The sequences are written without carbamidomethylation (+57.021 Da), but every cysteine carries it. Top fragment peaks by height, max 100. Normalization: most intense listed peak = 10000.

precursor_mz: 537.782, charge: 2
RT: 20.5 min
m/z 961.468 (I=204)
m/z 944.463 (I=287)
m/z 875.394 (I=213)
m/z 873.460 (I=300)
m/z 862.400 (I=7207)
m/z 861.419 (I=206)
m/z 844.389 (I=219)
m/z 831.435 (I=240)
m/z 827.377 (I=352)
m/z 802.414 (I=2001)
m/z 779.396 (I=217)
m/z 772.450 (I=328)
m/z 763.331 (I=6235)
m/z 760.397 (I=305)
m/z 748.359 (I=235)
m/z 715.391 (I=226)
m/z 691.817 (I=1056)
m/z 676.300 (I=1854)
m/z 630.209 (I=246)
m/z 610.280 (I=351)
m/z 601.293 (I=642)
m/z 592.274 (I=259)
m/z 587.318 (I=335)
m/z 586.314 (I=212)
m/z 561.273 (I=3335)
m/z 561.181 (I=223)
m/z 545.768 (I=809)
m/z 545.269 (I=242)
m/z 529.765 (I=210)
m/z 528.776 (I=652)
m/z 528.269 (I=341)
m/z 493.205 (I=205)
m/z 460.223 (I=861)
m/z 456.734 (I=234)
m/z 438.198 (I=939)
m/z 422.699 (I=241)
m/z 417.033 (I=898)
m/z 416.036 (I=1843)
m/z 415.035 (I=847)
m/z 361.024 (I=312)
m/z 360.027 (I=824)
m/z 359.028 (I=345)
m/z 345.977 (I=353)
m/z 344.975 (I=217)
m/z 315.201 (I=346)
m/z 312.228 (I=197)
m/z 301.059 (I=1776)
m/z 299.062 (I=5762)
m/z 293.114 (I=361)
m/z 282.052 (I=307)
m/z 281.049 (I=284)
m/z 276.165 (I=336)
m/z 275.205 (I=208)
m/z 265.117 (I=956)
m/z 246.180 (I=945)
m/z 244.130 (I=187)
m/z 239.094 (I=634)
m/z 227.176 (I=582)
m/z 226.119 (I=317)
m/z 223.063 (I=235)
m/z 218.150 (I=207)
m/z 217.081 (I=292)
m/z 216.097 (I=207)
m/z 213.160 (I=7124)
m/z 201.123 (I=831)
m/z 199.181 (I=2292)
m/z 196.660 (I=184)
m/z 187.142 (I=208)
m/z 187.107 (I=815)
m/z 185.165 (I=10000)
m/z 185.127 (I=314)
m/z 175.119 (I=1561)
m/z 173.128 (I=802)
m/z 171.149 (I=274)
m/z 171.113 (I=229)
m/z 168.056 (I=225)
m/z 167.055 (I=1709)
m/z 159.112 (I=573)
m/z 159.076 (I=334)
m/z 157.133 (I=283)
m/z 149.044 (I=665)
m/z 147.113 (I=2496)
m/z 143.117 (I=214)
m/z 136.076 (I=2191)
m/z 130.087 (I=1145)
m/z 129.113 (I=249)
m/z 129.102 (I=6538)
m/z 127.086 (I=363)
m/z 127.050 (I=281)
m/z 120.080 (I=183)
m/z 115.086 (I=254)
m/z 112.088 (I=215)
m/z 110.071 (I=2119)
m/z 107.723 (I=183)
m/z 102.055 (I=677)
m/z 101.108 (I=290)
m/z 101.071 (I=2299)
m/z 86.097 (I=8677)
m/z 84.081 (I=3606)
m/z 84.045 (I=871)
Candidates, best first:
1. LVVSDTGNNR | secure
PTMs: none
Formula: C43H75N15O17
Monoisotopic mass: 1073.5465 Da
Matched intensity: 45%
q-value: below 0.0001
Organism: Nasonia vitripennis
Measured neutral mass: 1073.549 Da
Residues the ladder does not order: G7-N9
Ions assigned: imm L/I (86.10), imm R-NH3 (112.09), imm R (129.11), int TG (159.08), int VS-CO (159.11), y1 (175.12), a2 (185.17), int VS (187.11), b2 (213.16), int DT (217.08), b3 (312.23), y8-H2O^2+ (422.70), y4 (460.22), precursor-H2O^2+ (528.78), y5 (561.27), y6 (676.30), y7 (763.33), y8-H2O (844.39), y8 (862.40), y9 (961.47)

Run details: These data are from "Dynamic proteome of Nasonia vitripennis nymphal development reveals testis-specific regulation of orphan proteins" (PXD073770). Species of origin: Nasonia vitripennis. The protein sample was treated with trypsin for digestion. Measurements were performed with Q Exactive HF as the instrument.